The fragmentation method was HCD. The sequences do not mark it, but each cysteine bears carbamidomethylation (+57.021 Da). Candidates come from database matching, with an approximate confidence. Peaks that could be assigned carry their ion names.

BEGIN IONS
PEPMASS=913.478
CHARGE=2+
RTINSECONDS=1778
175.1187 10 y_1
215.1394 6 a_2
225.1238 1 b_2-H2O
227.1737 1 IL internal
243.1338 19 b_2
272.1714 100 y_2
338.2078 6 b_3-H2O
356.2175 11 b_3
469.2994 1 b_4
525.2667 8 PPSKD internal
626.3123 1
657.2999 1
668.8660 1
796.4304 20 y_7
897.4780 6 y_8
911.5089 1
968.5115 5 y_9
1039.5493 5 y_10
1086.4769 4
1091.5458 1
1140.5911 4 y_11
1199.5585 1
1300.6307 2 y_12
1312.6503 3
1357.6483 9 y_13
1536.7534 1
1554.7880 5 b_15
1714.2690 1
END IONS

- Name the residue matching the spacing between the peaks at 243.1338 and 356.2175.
  The difference is 113.0837, which corresponds to leucine or isoleucine (L/I), residue mass 113.0841.

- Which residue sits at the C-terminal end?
  The residue is arginine (R).

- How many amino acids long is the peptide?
  17 residues long.

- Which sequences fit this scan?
  EILLGCTAATPPSKDPR, probability 0.99

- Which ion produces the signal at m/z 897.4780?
  You are looking at y_8 at m/z 897.4780, which corresponds to the last 8 residues (TPPSKDPR), charge 1+.

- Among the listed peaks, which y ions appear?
  y1, y2, y7, y8, y9, y10, y11, y12 and y13.

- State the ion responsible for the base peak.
  Assignment for m/z 272.1714: y_2, i.e. the last 2 residues (PR), charge 1+.

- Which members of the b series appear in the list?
  b2, b3, b4 and b15.